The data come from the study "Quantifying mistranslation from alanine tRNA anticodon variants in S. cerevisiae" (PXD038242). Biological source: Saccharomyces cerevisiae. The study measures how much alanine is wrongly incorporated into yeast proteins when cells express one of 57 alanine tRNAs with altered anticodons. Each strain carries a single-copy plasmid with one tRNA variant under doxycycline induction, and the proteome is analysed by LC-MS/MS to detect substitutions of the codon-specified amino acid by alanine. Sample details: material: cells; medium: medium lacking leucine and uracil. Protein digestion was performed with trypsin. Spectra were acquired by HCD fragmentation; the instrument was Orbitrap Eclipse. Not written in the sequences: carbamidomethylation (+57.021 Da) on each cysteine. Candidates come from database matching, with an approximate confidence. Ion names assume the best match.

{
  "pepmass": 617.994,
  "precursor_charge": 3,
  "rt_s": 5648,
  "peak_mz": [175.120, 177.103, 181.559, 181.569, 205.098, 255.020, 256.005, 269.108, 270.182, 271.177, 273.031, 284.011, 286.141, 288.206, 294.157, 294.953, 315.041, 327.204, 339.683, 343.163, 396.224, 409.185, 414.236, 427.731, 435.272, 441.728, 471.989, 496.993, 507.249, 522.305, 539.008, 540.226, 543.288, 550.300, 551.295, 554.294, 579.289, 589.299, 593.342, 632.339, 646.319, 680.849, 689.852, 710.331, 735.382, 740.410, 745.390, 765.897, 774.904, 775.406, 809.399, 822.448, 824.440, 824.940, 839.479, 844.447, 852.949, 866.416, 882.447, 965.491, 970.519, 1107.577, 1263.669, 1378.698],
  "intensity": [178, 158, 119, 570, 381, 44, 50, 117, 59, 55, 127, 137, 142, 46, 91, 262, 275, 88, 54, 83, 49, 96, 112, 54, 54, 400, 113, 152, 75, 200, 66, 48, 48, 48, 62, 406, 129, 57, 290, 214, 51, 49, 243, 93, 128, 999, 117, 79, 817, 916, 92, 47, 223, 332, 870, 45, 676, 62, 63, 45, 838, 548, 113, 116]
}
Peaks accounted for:
mz,ion
175.120,y1 +R
288.206,y2 +I
435.272,y3 +F
522.305,y4 +S
593.342,y5 +A
740.410,y6 +F
839.479,y7 +V
970.519,y8 +M
1107.577,y9 +H
554.294,y9++
1263.669,y11 +GV
632.339,y11++
774.904,y13++ +K(carb)N
824.440,y14++ +V
852.949,y15++ +G
205.098,b2 +FG
745.390,b7
882.447,b8 +H
441.728,b8++
507.249,b9++ +M
271.177,y2-NH3
822.448,y7-NH3
680.849,y12-NH3++
765.897,y13-H2O++
844.447,y15-NH3++
177.103,a2
269.108,int HM
294.157,int GVH
775.406,y13++ M+1
824.940,y14++ M+1
Peptide call: FGVK(carb)NGVHMVFASFIR 85%
PTMs: carbamylation on K4
Bonds covered: 13 of 15
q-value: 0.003
Source protein: Pyruvate kinase 1 (CDC19, P00549)
Residues: 201-216
Residues whose order the peaks leave open: K4-N5, G6-V7